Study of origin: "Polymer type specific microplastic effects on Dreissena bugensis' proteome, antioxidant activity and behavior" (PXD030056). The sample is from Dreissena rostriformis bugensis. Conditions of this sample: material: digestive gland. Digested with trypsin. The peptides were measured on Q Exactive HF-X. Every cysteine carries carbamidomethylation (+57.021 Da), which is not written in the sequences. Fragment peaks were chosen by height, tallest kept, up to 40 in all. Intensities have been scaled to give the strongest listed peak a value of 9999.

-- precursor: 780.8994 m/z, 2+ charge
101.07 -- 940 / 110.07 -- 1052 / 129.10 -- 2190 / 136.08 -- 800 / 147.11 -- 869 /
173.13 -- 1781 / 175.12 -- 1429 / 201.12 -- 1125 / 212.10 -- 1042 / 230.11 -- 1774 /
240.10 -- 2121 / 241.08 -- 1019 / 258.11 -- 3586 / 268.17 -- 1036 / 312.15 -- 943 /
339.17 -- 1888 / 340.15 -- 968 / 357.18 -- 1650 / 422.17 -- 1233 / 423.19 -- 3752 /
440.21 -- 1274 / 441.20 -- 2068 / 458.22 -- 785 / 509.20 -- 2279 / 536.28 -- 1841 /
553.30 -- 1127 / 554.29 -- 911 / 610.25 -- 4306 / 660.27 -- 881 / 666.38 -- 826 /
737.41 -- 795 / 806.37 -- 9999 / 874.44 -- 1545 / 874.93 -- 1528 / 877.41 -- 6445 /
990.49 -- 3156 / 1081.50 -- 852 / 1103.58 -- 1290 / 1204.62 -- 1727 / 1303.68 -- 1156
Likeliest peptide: QEVTLLAPVTSCDK [99%]
Mods: only the fixed ones
Chemical formula: C66H113N17O24S
Monoisotopic mass: 1559.7865 Da
Bond coverage: 10 of 13
Observed mass: 1559.784 Da
Order taken from the database: Q1-E2, P8-V9, C12-D13
Fragment assignments:
147.11,y1
422.17,y3
509.20,y4
610.25,y5
806.37,y7
877.41,y8
990.49,y9
1103.58,y10
1204.62,y11
1303.68,y12
258.11,b2
357.18,b3
458.22,b4
129.10,y1-H2O
240.10,b2-H2O
241.08,b2-NH3
339.17,b3-H2O
340.15,b3-NH3
440.21,b4-H2O
441.20,b4-NH3
553.30,b5-H2O
666.38,b6-H2O
737.41,b7-H2O
101.07,a1
230.11,a2
173.13,int(VT-CO)
201.12,int(VT)
268.17,int(APV)
660.27,int(PVTSCD)